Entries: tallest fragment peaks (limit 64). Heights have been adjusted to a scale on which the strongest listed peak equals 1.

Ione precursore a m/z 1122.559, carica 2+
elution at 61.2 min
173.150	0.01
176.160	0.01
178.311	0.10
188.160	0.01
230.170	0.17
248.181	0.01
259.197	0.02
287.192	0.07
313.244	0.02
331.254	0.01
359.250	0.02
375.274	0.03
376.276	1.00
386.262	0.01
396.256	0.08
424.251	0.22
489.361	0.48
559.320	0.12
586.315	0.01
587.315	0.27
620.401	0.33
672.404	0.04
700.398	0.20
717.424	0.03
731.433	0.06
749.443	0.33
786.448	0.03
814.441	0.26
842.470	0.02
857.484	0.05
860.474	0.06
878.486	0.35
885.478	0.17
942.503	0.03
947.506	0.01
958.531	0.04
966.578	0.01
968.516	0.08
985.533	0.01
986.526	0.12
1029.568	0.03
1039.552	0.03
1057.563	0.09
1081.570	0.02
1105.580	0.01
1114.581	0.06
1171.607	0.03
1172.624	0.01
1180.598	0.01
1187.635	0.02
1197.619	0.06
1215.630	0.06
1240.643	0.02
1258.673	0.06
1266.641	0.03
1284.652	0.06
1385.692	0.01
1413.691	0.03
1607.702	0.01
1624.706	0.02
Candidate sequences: {"(tmt)-GHYLNATAGTC(triox)EEMIK(tmt)": 0.45, "(tmt)-GHYLNATAGTC(triox)EEMLK(tmt)": 0.45}
Measured neutral mass: 2243.103 Da
Assigned peaks, assuming the first:
y1+	376.276
y2+	489.361
y5+	878.486
y3+	620.401
y4+	749.443
b3+	587.315
b5+	814.441
b2+	424.251
b4+	700.398
cleaved tag	230.170
b6+	885.478
b7+	986.526
a3+	559.320
b8+	1057.563
b7-H2O+	968.516
a2+	396.256
b1+	287.192
b10+	1215.630
b9+	1114.581
b10-H2O+	1197.619
y5-H2O+	860.474
y4-H2O+	731.433
a6+	857.484
a4+	672.404
a7+	958.531
a5+	786.448
b8-H2O+	1039.552
a8+	1029.568
b13+	1624.706
a10+	1187.635
y1-NH3+	359.250
a1+	259.197

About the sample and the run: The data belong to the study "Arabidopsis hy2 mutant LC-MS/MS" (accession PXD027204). Sample source (organism): Arabidopsis thaliana. The sample: strain: Col-4; material: seedlings; genotype: wild type; medium: half-strength Murashige and Skoog, 1% sucrose, agar; fraction: 5. Proteins were subjected to digestion with trypsin. How were the spectra acquired? On Orbitrap Fusion Lumos, using HCD.